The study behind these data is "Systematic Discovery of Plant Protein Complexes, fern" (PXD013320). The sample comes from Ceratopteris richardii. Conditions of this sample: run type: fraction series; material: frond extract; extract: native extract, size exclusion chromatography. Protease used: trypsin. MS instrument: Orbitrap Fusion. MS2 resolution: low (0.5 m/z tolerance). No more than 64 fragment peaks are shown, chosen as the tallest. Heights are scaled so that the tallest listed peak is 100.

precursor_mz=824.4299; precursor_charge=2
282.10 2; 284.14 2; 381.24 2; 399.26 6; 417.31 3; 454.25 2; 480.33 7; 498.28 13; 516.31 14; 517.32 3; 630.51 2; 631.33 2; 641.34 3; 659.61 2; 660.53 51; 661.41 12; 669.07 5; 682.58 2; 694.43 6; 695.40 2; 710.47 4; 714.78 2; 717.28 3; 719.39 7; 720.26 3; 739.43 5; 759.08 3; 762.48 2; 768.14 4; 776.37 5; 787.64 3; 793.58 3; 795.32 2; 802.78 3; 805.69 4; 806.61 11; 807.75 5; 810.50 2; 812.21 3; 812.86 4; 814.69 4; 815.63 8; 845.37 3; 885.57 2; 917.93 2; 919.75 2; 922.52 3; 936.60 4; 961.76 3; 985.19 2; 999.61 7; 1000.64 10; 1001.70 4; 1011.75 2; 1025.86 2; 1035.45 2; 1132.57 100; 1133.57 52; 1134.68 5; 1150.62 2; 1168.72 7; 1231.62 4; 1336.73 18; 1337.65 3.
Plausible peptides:
- IDTSVPIEVTIGEM[+15.9949]K - 55%
- VDTTVPIEVTIGEM[+15.9949]K - 30%
More than one sequence is compatible with the scan.
Measured neutral mass: 1646.845 Da
Peaks accounted for, assuming the first: b4-H2O (399.26), b4 (417.31), y4 (480.33), b5-H2O (498.28), b5 (516.31), b5 iso1 (517.32), y6 (694.43), y6 iso1 (695.40), y13(2+) (710.47), y14(2+) (768.14), y7-NH3 (776.37), y7 (793.58), p-H2O(2+) (815.63), y8 (922.52), b9-H2O (936.60), y10 (1132.57), y10 iso1 (1133.57), b11-H2O (1150.62), b11 (1168.72), b13-H2O (1336.73), b13-H2O iso1 (1337.65)